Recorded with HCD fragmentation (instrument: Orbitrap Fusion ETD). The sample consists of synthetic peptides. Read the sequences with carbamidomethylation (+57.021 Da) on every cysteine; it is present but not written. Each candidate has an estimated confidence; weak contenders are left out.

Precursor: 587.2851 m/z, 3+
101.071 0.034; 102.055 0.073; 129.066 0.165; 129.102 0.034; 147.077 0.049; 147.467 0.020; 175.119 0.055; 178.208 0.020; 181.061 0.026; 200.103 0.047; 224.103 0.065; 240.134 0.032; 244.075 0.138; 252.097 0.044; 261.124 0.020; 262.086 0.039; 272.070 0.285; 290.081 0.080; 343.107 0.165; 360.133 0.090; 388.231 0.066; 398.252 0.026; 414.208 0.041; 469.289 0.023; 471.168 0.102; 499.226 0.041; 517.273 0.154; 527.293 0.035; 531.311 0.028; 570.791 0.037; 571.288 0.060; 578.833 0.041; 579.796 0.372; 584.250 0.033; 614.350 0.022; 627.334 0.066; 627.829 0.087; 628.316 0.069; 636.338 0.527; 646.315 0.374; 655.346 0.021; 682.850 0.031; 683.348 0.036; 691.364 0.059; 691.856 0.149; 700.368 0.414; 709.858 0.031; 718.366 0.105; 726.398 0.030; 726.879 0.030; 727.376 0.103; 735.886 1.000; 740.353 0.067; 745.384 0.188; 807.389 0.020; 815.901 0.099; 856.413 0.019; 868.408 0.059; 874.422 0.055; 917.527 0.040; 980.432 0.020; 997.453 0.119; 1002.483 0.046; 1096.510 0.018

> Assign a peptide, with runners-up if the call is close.
ECAQLRQEVEENVR
P(correct): 99%
Alternative assignments: -

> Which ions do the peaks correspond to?
immonium Q 101.071
a1 102.055
y1 175.119
int. AQ 200.103
a2 262.086
b2-H2O 272.070
b2 290.081
b3-H2O 343.107
int. CAQ 360.133
y3 388.231
int. QLR 398.252
int. RQE 414.208
int. AQLR 469.289
b4-H2O 471.168
b8-H2O^2 499.226
y4 517.273
int. LRQE 527.293
y9-H2O^2 570.791
y9-NH3^2 571.288
y9^2 579.796
b5-H2O 584.250
y10-H2O^2 627.334
y10-NH3^2 627.829
y10^2 636.338
y5 646.315
y11-H2O^2 691.364
y11-NH3^2 691.856
y11^2 700.368
y12-H2O^2 726.879
y6-H2O 727.376
y12^2 735.886
b6-H2O 740.353
y6 745.384
y13-NH3^2 807.389
y13^2 815.901
y7-H2O 856.413
b7-H2O 868.408
y7 874.422
b8-H2O 997.453
y8 1002.483

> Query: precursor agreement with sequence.
Theoretical m/z = 587.2846, thus error = +0.9 ppm.